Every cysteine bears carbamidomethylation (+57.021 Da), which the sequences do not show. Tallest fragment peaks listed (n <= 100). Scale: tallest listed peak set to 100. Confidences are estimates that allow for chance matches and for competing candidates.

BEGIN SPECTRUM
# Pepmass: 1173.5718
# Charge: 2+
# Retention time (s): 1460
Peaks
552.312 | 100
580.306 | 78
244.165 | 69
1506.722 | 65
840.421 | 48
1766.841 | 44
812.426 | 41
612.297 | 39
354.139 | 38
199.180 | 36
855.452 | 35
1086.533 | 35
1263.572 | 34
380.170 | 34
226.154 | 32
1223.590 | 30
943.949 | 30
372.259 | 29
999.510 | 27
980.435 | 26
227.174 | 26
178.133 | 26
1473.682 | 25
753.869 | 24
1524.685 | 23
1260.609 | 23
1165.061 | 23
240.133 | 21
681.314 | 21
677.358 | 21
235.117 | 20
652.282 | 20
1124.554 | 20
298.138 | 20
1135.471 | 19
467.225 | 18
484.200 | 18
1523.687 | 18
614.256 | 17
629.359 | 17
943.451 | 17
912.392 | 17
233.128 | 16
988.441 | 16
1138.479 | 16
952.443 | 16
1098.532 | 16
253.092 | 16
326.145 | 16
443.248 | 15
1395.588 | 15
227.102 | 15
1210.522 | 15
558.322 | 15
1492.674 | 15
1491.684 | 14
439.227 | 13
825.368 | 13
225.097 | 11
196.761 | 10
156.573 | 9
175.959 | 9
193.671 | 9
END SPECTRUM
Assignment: IITDHPYPWHSGSPEAGEKPK [99%]
Formula: C107H156N28O32
Calculated monoisotopic mass: 2345.1440 Da
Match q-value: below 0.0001
Observed mass: 2345.129 Da
Assignments: 199.180 = a2, 225.097 = int(HS), 226.154 = y2-H2O, 227.102 = int(PE), 227.174 = b2, 235.117 = int(HP), 244.165 = y2, 253.092 = int(DH), 298.138 = int(PEA), 354.139 = int(TDH), 372.259 = y3, 443.248 = b4, 467.225 = int(ITDH), 484.200 = int(PEAGE), 552.312 = a5, 558.322 = y5, 580.306 = b5, 612.297 = y12^2, 629.359 = y6, 652.282 = int(PWHSGS), 677.358 = b6, 681.314 = int(PYPWH), 753.869 = y14^2, 812.426 = a7, 840.421 = b7, 855.452 = y8, 943.451 = y17-H2O^2, 943.949 = y17-H2O^2+i, 999.510 = y10, 1086.533 = y11, 1165.061 = prec-NH3^2, 1223.590 = y12, 1260.609 = b10, 1473.682 = b13-H2O, 1491.684 = b13, 1492.674 = b13+i, 1506.722 = y14, 1766.841 = y16

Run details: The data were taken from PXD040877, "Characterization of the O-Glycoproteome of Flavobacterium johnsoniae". Sample from Flavobacterium johnsoniae UW101. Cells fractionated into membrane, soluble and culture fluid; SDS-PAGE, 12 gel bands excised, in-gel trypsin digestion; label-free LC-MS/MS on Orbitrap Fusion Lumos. Conditions of this sample: strain: UW101; material: soluble fraction; extract: SDS-PAGE gel bands, trypsin digest. Enzyme used for proteolysis: trypsin. The instrument in this experiment was Orbitrap Fusion Lumos.